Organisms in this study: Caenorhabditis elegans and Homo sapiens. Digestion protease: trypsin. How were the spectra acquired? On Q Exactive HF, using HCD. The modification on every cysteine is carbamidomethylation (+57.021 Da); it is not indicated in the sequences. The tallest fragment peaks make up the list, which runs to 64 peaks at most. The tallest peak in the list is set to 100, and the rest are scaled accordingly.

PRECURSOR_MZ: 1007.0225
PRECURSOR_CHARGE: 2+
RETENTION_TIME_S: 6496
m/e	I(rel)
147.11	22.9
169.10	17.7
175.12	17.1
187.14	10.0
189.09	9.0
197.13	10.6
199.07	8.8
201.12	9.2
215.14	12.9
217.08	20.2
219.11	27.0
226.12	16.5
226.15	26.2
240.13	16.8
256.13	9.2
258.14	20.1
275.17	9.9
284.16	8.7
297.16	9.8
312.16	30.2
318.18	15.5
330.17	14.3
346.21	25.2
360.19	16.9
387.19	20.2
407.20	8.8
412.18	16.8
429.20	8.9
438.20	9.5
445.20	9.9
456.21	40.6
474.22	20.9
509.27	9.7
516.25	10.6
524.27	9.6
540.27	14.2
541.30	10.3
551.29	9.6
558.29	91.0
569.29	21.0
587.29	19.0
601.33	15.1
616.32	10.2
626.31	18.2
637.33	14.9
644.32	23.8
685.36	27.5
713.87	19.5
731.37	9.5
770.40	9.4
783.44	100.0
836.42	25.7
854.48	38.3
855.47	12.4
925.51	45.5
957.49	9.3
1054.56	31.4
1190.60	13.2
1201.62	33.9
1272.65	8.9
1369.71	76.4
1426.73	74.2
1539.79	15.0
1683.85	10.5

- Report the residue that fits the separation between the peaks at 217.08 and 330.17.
  The step is 113.09; leucine or isoleucine (L/I) has residue mass 113.08 and matches it.

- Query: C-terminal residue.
  K, lysine.

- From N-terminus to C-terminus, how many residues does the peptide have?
  20 amino acid residues.

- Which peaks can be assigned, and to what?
  147.11	y1
169.10	PA internal
187.14	TL-CO internal
189.09	a2
197.13	TL-H2O internal
199.07	b2-H2O
201.12	SL internal
215.14	TL internal
217.08	b2
219.11	AF internal
226.12	GPA internal
226.15	PK internal
240.13	AAP internal
258.14	y2-NH3
275.17	y2
312.16	b3-H2O
330.17	b3
346.21	y3
387.19	b4
456.21	b5-H2O
474.22	b5
509.27	PKPDA internal
516.25	PAFEA internal
540.27	y5-H2O
558.29	y5
569.29	b6-H2O
626.31	b7-H2O
637.33	PKPDAQ internal
644.32	b7
685.36	y13++
713.87	y14++
770.40	y15++
783.44	y7
854.48	y8
925.51	y9
1054.56	y10
1201.62	y11
1272.65	y12
1369.71	y13
1426.73	y14
1539.79	y15
1683.85	y17

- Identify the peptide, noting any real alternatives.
  DTLGSLGPAFEAAPKPDAQK
Estimated confidence: very strong, 99%

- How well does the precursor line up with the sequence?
  The theoretical m/z is 1007.0180, which gives an error of +4.5 ppm.

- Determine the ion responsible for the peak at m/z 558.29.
  That peak, m/z 558.29, is y5: the last 5 residues (PDAQK), charge 1+.

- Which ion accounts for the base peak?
  It is y7 at m/z 783.44: the last 7 residues (PKPDAQK), charge 1+.

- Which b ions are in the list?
  b2, b3, b4, b5 and b7.